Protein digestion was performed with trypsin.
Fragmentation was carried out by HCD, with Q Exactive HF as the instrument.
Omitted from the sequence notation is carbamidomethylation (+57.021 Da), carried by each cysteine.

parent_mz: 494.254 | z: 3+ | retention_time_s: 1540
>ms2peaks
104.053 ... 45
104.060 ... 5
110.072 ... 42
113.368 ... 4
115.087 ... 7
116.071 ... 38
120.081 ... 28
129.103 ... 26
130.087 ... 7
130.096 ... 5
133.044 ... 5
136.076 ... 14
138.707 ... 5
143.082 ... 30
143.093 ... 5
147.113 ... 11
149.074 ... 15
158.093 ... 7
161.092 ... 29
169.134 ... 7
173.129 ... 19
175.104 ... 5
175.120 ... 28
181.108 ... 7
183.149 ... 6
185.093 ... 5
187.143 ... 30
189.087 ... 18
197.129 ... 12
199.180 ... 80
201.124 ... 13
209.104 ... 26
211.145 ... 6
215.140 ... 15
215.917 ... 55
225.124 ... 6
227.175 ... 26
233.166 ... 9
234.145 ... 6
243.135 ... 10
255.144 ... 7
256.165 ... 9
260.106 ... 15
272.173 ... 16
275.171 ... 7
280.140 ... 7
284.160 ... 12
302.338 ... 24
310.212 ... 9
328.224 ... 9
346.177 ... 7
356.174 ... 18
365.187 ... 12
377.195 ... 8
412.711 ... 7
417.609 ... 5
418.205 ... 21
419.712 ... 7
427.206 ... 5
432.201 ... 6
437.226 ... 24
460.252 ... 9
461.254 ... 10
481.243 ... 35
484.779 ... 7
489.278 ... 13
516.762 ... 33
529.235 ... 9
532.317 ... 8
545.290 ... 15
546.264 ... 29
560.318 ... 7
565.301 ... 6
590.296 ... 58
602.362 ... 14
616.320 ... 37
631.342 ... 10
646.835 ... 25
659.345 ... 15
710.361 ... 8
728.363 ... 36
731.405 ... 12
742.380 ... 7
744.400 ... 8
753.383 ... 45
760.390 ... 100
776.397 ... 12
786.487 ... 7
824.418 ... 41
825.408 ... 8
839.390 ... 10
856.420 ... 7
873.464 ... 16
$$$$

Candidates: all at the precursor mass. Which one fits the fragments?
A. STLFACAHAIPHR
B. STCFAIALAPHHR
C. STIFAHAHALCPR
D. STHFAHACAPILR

(C)
Matched b and y ions: 6 for A, 4 for B, 15 for C and 3 for D.

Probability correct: 99%
Ions assigned: {"110.072": "imm. H", "120.081": "imm. F", "133.044": "imm. C(cam)", "158.093": "y1-NH3", "161.092": "a2", "175.120": "y1", "189.087": "b2", "255.144": "y2-NH3", "272.173": "y2", "280.140": "internal-AHA", "284.160": "b3-H2O", "356.174": "internal-FAH", "377.195": "y6++", "412.711": "y7++", "427.206": "internal-FAHA", "432.201": "y3", "481.243": "y8++", "516.762": "y9++", "545.290": "y4", "590.296": "y10++", "616.320": "y5", "646.835": "y11++", "710.361": "b7-H2O", "728.363": "b7", "753.383": "y6", "824.418": "y7"}
Probable second peptide in the scan: LLTIQGADR/2 at m/z 493.78, with b2 227.175, b3 328.224, y4 418.205, y5 546.264, y6 659.345, y7 760.390